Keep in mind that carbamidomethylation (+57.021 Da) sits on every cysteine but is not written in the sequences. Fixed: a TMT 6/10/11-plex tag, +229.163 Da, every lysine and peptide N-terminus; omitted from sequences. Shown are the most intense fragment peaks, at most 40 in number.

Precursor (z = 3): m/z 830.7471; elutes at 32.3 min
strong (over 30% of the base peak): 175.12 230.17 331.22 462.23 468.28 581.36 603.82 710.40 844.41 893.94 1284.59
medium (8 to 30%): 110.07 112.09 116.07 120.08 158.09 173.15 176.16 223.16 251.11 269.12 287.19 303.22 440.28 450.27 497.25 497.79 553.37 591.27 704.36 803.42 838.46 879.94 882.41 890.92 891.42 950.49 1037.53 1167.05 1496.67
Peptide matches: {"THIEQRPDCSSFVIESAER": "99%"}
Modified residues: only the fixed ones | Chemical formula: C102[13C]4H169N30[15N]O36S | Theoretical neutral mass: 2489.2172 Da | Precursor mass error: +0.9 ppm | Matched intensity: 89% | Bond coverage: 14 of 18 | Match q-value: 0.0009 | Organism: Mus musculus | Observed mass: 2489.219 Da | Residues whose order the peaks leave open: P7-D8, C9-S10, S16-E18
Peak annotations: 110.07 [Imm-H], 112.09 [Imm-R-NH3], 120.08 [Imm-F], 158.09 [y1-NH3], 175.12 [y1], 230.17 [intact tag], 303.22 [a1], 331.22 [b1], 440.28 [a2], 450.27 [b2-H2O], 462.23 [y4], 468.28 [b2], 497.25 [internal QRPD], 497.79 [b6^2+], 553.37 [a3], 581.36 [b3], 591.27 [y5], 603.82 [b8^2+], 704.36 [y6], 710.40 [b4], 803.42 [y7], 838.46 [b5], 844.41 [b12^2+], 882.41 [y15-NH3^2+], 890.92 [y15^2+], 891.42 [y15^2+ isotope], 893.94 [b13^2+], 950.49 [y8], 1037.53 [y9], 1284.59 [y11], 1496.67 [y13]

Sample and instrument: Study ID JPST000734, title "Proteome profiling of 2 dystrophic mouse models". Sample species: Mus musculus. Protease used: trypsin. Spectra were acquired by HCD fragmentation; the instrument was Q Exactive.